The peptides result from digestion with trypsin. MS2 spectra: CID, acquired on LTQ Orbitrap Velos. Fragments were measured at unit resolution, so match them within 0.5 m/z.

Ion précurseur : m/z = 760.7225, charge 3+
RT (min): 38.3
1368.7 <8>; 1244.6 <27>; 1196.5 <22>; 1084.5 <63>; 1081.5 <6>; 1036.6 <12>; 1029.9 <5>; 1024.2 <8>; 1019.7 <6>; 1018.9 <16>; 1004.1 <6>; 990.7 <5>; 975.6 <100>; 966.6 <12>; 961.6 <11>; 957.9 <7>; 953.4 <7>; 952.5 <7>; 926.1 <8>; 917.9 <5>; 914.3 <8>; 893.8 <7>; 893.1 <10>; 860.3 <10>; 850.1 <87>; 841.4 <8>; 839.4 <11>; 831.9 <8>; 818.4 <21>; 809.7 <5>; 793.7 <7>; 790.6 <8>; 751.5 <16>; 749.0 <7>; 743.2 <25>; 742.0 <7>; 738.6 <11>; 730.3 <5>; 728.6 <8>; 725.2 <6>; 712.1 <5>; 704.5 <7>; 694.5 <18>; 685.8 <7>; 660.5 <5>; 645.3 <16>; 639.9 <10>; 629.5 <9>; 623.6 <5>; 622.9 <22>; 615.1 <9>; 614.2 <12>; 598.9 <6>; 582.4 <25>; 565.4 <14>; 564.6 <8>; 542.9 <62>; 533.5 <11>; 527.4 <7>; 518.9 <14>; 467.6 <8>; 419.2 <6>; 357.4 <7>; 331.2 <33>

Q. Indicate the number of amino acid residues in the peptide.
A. Its length is 20 residues.

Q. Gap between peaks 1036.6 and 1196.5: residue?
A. The residue matching the gap of 159.9 is cysteine (C) with carbamidomethylation, residue mass 160.0.

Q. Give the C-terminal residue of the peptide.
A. K (lysine).

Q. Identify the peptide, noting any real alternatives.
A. DKPLQPTIE[+14.0157]C[+57.0215]PNDLTNVPSK
Estimated confidence: 0.90

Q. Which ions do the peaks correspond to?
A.
- y3, 331.2
- b9^2, 518.9
- y10^2, 542.9
- b5, 582.4
- b10^2, 598.9
- y11^2, 622.9
- y6, 645.3
- y12^2, 694.5
- b12^2, 704.5
- y13-H2O^2, 742.0
- b14^2, 818.4
- y15^2, 850.1
- y16^2, 914.3
- b16^2, 926.1
- y17-H2O^2, 961.6
- b17-H2O^2, 966.6
- b17^2, 975.6
- y18^2, 1018.9
- b18^2, 1024.2
- b9, 1036.6
- y10, 1084.5
- b10, 1196.5
- y11, 1244.6

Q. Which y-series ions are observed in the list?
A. y3, y6, y10, y11, y12, y15, y16 and y18.

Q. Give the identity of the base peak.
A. The ion b17^2 gives the peak at m/z 975.6; it corresponds to the first 17 residues (DKPLQPTIECPNDLTNV), charge 2+.

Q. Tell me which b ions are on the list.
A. b5, b9, b10, b12, b14, b16, b17 and b18.

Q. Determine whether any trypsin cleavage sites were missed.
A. None present.